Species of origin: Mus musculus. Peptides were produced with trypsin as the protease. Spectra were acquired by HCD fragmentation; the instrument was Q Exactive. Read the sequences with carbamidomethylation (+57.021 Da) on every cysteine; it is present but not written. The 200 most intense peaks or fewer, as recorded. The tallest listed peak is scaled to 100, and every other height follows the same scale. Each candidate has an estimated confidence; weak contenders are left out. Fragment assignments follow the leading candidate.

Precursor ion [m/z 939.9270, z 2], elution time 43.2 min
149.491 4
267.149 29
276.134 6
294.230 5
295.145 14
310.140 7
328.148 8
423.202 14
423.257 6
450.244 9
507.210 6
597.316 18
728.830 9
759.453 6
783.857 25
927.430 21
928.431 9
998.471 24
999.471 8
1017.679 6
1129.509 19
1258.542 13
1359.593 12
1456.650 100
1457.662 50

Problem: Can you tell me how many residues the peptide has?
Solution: Length: 15 residues.

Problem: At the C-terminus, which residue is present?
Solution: R (arginine).

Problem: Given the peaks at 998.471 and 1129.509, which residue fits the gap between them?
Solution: It works out to 131.038, which fits methionine (M) (residue mass 131.040).

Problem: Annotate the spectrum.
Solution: [(267.149, "a2"), (276.134, "internal FQ"), (295.145, "b2"), (310.140, "internal PTE-H2O"), (328.148, "internal PTE"), (423.202, "b3"), (450.244, "y3"), (597.316, "y4"), (728.830, "y12++"), (783.857, "y13-H2O++"), (927.430, "y7"), (928.431, "y7 isotope"), (998.471, "y8"), (999.471, "y8 isotope"), (1129.509, "y9"), (1258.542, "y10"), (1359.593, "y11"), (1456.650, "y12"), (1457.662, "y12 isotope")]

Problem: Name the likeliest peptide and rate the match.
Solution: FFQPTEMASQDFFQR
Probability correct: 0.99

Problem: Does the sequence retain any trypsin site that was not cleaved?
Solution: No.

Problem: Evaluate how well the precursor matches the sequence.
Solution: The calculated m/z equals 939.9276; accordingly, the error equals -0.7 ppm.

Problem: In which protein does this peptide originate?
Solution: AP-2 complex subunit alpha-2 (Ap2a2, P17427), residues 825 to 839.